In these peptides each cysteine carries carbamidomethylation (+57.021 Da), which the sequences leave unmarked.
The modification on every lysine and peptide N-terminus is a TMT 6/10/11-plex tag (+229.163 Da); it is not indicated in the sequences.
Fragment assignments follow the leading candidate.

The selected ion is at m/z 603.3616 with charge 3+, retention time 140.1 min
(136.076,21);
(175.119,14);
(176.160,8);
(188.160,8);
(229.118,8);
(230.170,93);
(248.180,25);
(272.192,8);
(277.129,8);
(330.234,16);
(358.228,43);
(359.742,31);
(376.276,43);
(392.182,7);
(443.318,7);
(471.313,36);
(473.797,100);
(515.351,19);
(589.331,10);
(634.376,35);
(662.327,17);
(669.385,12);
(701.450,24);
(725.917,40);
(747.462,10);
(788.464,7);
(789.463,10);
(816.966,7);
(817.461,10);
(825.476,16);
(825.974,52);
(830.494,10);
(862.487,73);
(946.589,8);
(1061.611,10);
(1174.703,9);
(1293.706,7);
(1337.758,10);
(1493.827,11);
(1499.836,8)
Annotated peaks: 376.276 is y1 +K, 359.742 is y4++ +SVR, 946.589 is y6 +VE, 473.797 is y6++, 1061.611 is y7 +D, 1174.703 is y8 +L, 1337.758 is y9 +Y, 669.385 is y9++, 358.228 is b1 +Q, 471.313 is b2 +L, 634.376 is b3 +Y, 747.462 is b4 +L, 862.487 is b5 +D, 515.351 is y2-NH3, 701.450 is y4-NH3, 830.494 is y5-NH3, 330.234 is a1, 443.318 is a2, 229.118 is int LD, 392.182 is int YLD, 136.076 is immonium Y, 230.170 is tag ion
Peptide: QLYLDVESVRK
Confidence: 0.99
Mods: only the fixed ones
Precursor error: +1.1 ppm
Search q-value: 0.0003
From protein: ELMO domain-containing protein 2 (ELMOD2, Q8IZ81)
Residues: 107-117
Protein's organism: Homo sapiens
Observed mass: 1807.063 Da
Order taken from the database: V6-E7, S8-R10

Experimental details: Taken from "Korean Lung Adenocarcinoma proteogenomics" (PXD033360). The sample analysed here came from Homo sapiens. Sample conditions: material: lung tissue; clinical group: never-smoker lung adenocarcinoma without EGFR or ALK alteration; extract: tryptic peptides, high-pH reversed-phase fraction, global proteome; fraction: 8. The sample was digested using trypsin. The measurements used Q Exactive as the mass spectrometer and HCD for fragmentation.